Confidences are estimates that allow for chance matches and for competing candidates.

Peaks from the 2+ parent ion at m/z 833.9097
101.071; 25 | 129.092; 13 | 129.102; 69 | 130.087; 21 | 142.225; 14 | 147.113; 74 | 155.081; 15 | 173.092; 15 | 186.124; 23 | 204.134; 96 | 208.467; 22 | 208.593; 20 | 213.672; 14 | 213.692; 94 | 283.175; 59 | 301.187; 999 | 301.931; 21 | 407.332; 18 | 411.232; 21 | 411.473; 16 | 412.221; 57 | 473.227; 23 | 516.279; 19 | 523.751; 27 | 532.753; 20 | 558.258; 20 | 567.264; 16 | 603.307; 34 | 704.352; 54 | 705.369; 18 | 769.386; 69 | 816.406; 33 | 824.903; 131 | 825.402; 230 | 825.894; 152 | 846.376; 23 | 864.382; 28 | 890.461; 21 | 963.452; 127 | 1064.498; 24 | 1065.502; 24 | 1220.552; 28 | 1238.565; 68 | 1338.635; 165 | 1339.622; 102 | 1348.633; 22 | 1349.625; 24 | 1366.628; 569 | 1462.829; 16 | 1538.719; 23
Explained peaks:
101.07,immonium Q
129.10,y1-H2O
130.09,y1-NH3
147.11,y1
155.08,int. PG
186.12,y2-H2O
204.13,y2
283.18,y3-H2O
301.19,y3
411.23,y4-H2O
412.22,y4-NH3
473.23,b9-H2O²⁺
516.28,y5
523.75,b10-H2O²⁺
532.75,b10²⁺
567.26,b11-H2O²⁺
603.31,y6
704.35,y7
769.39,y15²⁺
824.90,precursor-H2O²⁺
825.40,precursor-NH3²⁺
846.38,b8-H2O
864.38,b8
890.46,y9
963.45,b9
1064.50,b10
1065.50,b10 M+1
1220.55,b12-H2O
1238.57,b12
1338.64,a13
1348.63,b13-H2O
1349.63,b13-H2O M+1
1366.63,b13
Potential peptides:
1. ERAMSTTSVTSSQPGK (prob. 0.99)
PTMs: none
Formula: C66H115N21O27S
Mass error: +3.4 ppm
Intensity explained: 84%

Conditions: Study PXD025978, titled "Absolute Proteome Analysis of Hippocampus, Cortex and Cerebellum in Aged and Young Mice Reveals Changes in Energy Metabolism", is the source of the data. In terms of species, the sample is from Mus musculus. Experimental condition: strain: C57BL/10J; extract: SDS lysate, MED FASP LysC and trypsin digest. The protease here was trypsin. MS2 spectra: HCD, acquired on Q Exactive HF.